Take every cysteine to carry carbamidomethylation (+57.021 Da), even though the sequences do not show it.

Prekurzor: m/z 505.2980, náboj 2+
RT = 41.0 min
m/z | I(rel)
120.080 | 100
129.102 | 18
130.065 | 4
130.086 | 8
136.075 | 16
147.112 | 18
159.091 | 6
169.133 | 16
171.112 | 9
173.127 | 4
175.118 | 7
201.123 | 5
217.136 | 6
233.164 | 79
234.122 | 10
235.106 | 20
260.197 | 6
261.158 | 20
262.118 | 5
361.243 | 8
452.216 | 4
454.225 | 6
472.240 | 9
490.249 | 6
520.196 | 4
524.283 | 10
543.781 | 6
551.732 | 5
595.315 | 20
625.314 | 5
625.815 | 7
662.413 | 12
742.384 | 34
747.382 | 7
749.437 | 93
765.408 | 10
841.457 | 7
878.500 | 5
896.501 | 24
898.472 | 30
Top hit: LFSTSLTIK (almost certain)
Mods: none
Molecular formula: C47H80N10O14
Theoretical neutral mass: 1008.5855 Da
Precursor error: -4.1 ppm
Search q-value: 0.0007
Protein's organism: Caenorhabditis elegans
Precursor neutral mass: 1008.581 Da
Assigned peaks:
147.11 → y1
260.20 → y2
361.24 → y3
662.41 → y6
749.44 → y7
896.50 → y8
261.16 → b2
129.10 → y1-18
130.09 → y1-17
878.50 → y8-18
233.16 → a2
173.13 → internal-SL-28
201.12 → internal-SL
235.11 → internal-FS
120.08 → Imm-F

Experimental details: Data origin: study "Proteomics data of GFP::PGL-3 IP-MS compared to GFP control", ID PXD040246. In terms of species, the sample is from Caenorhabditis elegans. Experimental condition: material: embryos; treatment: heat stress (26 °C); extract: GFP-Trap immunoprecipitation. Protease for the digest: trypsin. Run on Orbitrap Exploris 480, fragmented with HCD.